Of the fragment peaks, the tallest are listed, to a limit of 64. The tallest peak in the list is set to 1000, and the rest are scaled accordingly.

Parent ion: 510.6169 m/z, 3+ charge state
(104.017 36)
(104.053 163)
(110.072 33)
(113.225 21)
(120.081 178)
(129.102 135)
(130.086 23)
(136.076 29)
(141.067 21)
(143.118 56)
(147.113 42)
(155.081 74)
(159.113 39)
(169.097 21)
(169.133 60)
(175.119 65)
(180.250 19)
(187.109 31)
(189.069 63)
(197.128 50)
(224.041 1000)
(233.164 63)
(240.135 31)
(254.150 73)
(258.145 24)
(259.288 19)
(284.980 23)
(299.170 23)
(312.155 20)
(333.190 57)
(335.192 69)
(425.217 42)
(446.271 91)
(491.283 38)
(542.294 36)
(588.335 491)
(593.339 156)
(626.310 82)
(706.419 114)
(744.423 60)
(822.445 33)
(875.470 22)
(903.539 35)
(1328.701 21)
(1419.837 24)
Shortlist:
1. VSAVGAGIMGVPGVTSK [secure]
Modified residues: none; Chemical formula: C66H116N18O21S; Calculated mass: 1528.8283 Da; Mass error: +0.4 ppm; Explained intensity: 35%; Bonds covered: 9 of 16; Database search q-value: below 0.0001; Precursor neutral mass: 1528.829 Da; Residues the ladder does not order: V1-S2, V4-G7, G10-V11, G13-V14, T15-S16
Labelled peaks: y1 = 147.113, y3 = 335.192, y5 = 491.283, y6 = 588.335, y8 = 744.423, y9 = 875.470, b2 = 187.109, b3 = 258.145, b7 = 542.294, y1-H2O = 129.102, y1-NH3 = 130.086, b2-H2O = 169.097, b3-H2O = 240.135, a2 = 159.113, int. GVP = 254.150, int. AVGA = 299.170, imm(M) = 104.053

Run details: The analysed material came from Bacillus subtilis subsp. subtilis str. 168. Experimental condition: strain: 168. Digested with trypsin. Instrument for these spectra: Q Exactive.